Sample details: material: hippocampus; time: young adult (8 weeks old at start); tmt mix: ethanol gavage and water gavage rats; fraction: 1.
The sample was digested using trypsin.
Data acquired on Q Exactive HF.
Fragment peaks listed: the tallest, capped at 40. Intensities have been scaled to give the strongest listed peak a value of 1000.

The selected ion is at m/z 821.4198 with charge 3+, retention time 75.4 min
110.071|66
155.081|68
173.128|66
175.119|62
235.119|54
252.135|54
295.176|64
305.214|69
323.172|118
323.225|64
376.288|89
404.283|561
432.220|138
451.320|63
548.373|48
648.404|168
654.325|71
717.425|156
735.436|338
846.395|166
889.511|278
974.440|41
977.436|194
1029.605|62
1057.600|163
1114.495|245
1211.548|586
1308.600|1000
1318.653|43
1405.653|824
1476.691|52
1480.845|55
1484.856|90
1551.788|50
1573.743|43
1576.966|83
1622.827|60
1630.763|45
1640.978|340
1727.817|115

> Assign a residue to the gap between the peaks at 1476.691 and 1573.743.
Observed 97.052, residue mass 97.053, matched to proline (P).

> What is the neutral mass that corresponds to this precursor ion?
A neutral mass of 2461.238 Da follows from (m/z − 1.00728) × 3.

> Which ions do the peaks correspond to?
y_1+ +R: 175.119
y_3+ +QE: 432.220
y_7+: 846.395
y_8+ +M: 977.436
y_9+ +H: 1114.495
y_10+ +P: 1211.548
y_11+ +P: 1308.600
y_12+ +P: 1405.653
y_13+ +A: 1476.691
y_14+ +P: 1573.743
y_15+ +G: 1630.763
y_16+ +P: 1727.817
b_1+ +[+304.2071]-V: 404.283
b_3+ +PF: 648.404
b_4+ +S: 735.436
b_6+ +PG: 889.511
b_8+ +PA: 1057.600
b_4-H2O+: 717.425
a_1+: 376.288
a_8+: 1029.605
internal-PG: 155.081
internal-PH: 235.119
internal-PGP: 252.135
internal-PGPA: 323.172
H immonium: 110.071
whole tag: 305.214

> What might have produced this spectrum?
[+304.2071]-VPFSPGPAPPPHMGELDQER
Confidence in the match: 99%